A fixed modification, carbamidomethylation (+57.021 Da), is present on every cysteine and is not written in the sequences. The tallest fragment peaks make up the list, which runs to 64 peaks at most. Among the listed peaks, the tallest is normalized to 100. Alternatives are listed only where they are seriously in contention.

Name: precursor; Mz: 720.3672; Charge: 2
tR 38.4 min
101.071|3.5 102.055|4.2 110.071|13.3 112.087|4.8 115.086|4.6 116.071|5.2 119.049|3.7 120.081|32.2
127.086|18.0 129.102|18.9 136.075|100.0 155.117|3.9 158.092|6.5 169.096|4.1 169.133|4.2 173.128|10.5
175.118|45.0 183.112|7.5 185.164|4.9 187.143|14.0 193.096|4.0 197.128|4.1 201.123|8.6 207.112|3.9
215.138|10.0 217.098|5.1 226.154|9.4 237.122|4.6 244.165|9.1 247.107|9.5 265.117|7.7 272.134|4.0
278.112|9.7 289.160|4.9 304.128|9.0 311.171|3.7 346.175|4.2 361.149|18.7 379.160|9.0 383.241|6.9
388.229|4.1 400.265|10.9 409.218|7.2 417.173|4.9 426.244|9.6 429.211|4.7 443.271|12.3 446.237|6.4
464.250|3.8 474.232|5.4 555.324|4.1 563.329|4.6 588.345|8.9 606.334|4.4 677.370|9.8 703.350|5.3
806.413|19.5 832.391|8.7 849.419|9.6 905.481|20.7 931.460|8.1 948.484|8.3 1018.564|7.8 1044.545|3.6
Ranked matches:
1. GGYTLVENYPK[+43.0058]R (prob. 70%)
Precursor neutral mass: 1438.720 Da
Peaks accounted for: 136.075 Y immonium, 175.118 y1+, 361.149 b4-H2O+, 187.143 int. TL-CO, 443.271 y3+, 215.138 int. TL, 278.112 b3+, 426.244 y3-NH3+, 849.419 y6+, 247.107 int. YT-H2O, 379.160 b4+, 832.391 y6-NH3+, 948.484 y7+, 931.460 y7-NH3+, 265.117 int. YT, 158.092 y1-NH3+, 474.232 b5-H2O+, 703.350 y5-NH3+, 112.087 R-NH3 immonium, 237.122 int. YT-CO, 606.334 y4+, 102.055 E immonium, 197.128 int. TL-H2O, 1044.545 y8-NH3+

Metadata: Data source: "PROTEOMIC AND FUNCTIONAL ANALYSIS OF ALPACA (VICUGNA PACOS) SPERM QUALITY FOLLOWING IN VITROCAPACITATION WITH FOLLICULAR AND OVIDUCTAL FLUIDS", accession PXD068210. Derived from Vicugna pacos. Experimental condition: material: follicular fluid; time: preovulatory (7-9 mm follicles). Digestion protease: trypsin. Recorded with HCD fragmentation (instrument: Q Exactive).